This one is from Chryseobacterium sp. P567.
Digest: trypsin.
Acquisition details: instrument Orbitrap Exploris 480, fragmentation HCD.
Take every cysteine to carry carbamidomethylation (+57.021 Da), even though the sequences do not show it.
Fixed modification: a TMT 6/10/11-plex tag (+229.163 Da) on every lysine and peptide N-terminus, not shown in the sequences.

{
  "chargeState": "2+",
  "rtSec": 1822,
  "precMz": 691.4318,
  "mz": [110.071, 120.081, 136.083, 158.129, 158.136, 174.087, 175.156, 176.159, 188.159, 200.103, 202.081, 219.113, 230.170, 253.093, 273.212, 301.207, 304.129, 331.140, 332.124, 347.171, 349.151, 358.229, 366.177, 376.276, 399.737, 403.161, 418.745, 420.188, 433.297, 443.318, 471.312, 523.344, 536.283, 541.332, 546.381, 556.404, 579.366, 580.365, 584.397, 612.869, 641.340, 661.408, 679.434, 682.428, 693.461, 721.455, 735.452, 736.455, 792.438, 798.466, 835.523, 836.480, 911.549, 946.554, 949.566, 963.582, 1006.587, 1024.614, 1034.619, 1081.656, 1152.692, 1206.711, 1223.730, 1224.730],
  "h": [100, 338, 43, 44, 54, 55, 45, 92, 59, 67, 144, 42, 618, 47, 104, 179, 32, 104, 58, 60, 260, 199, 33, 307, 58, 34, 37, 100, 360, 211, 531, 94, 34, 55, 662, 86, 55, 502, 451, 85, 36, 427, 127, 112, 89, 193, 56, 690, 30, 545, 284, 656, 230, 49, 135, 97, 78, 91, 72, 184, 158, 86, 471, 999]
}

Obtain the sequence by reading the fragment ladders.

The precursor is at m/z 691.4318, its charge is 2+, and its neutral mass is 1380.849 Da.

For the y series, read from the C-terminus and start from water plus a proton (19.018):
y1 376.276: +357.258 = K(+229.16)
y2 433.297: +57.021 = G
y3 546.381: +113.084 = L/I
y4 661.408: +115.027 = D
y5 798.466: +137.058 = H
y6 911.549: +113.083 = L/I
y8 1081.656: +170.107 = possibly A + V, or G + L/I (order not shown)
From the end of the y ladder to the whole peptide (MH+): 300.20 = A with the terminal +229.16

In the b series, reading runs from the N-terminus and begins at a proton (1.007):
b1 301.207: +300.200 = A with the terminal +229.16
b2 358.229: +57.022 = G
b3 471.312: +113.083 = L/I
b4 584.397: +113.085 = L/I
b5 721.455: +137.058 = H
b6 836.480: +115.025 = D
b7 949.566: +113.086 = L/I
b8 1006.587: +57.021 = G
Spacing between the final b ion and MH+ minus water: 357.26 = K(+229.16)

Record: peptide AGLLHDIGK, matched; mass 1380.849 Da, calculated. The steps do not tell L from I, so the letters chosen there are not shown by the ladders.

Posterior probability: 99%
Peak assignments: 110.07 -> immonium H | 230.17 -> cleaved tag | 253.09 -> int HD | 273.21 -> a1 | 301.21 -> b1 | 358.23 -> b2 | 366.18 -> int LHD | 376.28 -> y1 | 399.74 -> y5(2+) | 418.75 -> b6(2+) | 433.30 -> y2 | 443.32 -> a3 | 471.31 -> b3 | 541.33 -> y8(2+) | 546.38 -> y3 | 556.40 -> a4 | 584.40 -> b4 | 661.41 -> y4 | 682.43 -> prec-H2O(2+) | 693.46 -> a5 | 721.46 -> b5 | 798.47 -> y5 | 836.48 -> b6 | 911.55 -> y6 | 949.57 -> b7 | 1006.59 -> b8 | 1081.66 -> y8